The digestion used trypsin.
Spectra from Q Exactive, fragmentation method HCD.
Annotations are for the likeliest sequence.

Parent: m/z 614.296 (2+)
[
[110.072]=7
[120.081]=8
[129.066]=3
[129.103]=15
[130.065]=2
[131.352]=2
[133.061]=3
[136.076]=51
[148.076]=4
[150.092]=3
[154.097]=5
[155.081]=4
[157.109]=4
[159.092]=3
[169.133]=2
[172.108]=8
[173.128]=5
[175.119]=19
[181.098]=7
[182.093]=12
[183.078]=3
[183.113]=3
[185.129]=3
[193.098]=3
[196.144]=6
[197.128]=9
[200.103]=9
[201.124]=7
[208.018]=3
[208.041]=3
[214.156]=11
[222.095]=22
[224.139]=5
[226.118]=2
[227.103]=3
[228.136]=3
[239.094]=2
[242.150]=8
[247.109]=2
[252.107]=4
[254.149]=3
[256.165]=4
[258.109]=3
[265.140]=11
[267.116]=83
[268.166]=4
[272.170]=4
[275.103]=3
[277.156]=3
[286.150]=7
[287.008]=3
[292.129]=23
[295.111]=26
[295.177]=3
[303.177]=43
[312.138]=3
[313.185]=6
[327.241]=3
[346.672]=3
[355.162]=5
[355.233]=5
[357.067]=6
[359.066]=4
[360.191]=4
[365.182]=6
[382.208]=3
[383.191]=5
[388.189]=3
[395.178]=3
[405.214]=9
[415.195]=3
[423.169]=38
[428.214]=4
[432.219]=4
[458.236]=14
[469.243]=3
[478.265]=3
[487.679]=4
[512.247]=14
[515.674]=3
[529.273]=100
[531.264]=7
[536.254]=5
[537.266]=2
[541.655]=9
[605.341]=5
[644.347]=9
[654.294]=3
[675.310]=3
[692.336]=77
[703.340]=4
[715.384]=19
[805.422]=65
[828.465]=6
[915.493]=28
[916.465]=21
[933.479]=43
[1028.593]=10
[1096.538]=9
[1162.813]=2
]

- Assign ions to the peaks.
  Y immonium 136.08, y(1)-H2O+ 157.11, y(1)+ 175.12, internal QL-CO 214.16, internal PE 227.10, internal QL 242.15, internal EQ 258.11, y(4)++ 265.14, a(2)+ 267.12, internal LY 277.16, y(2)-NH3+ 286.15, internal YQ 292.13, b(2)+ 295.11, y(2)+ 303.18, y(5)++ 346.67, internal PEQ 355.16, a(3)+ 395.18, internal YQL 405.21, y(3)-NH3+ 415.20, b(3)+ 423.17, y(3)+ 432.22, y(7)-H2O++ 458.24, y(4)-NH3+ 512.25, y(4)+ 529.27, b(4)+ 536.25, y(5)-NH3+ 675.31, y(5)+ 692.34, y(6)+ 805.42, y(7)+ 933.48, y(8)+ 1096.54

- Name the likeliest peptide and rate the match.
  MYQLYPEQR [99%]

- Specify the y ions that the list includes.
  y1, y2, y3, y4, y5, y6, y7 and y8.